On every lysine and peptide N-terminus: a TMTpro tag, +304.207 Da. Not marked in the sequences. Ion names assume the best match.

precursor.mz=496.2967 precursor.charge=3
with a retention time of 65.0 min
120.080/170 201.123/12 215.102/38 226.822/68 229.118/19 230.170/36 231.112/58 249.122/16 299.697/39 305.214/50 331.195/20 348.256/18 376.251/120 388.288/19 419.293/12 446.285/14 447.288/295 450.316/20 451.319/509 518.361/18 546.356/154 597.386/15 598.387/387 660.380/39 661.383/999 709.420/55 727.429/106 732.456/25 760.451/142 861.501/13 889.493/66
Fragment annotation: 451.319 -> y(1) +K, 598.387 -> y(2) +F, 299.697 -> y(2)²⁺, 727.429 -> y(3) +E, 376.251 -> b(1) +A, 447.288 -> b(2) +A, 546.356 -> b(3) +V, 661.383 -> b(4) +D, 760.451 -> b(5) +V, 889.493 -> b(6) +E, 709.420 -> y(3)-H2O, 348.256 -> a(1), 419.293 -> a(2), 518.361 -> a(3), 732.456 -> a(5), 861.501 -> a(6), 201.123 -> internal VE-CO, 215.102 -> internal VD, 229.118 -> internal VE, 120.080 -> imm F, 305.214 -> tag ion
Possible peptides:
1) AAVDVEFK (very high)
PTMs: only the fixed ones; Chemical formula: C56[13C]14H113N11[15N]4O19; Calculated mass: 1485.8688 Da; Error: -0.4 ppm; Cleavages seen: 7 of 7; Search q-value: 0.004; Measured neutral mass: 1485.868 Da

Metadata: The origin of the sample is Bdellovibrio bacteriovorus HD100. Sample conditions: strain: HD100 and K-12 MG1655; material: cell pellet; genotype: wild type; medium: Ca/HEPES buffer. Protease used: trypsin. For these measurements the instrument was Orbitrap Fusion Lumos.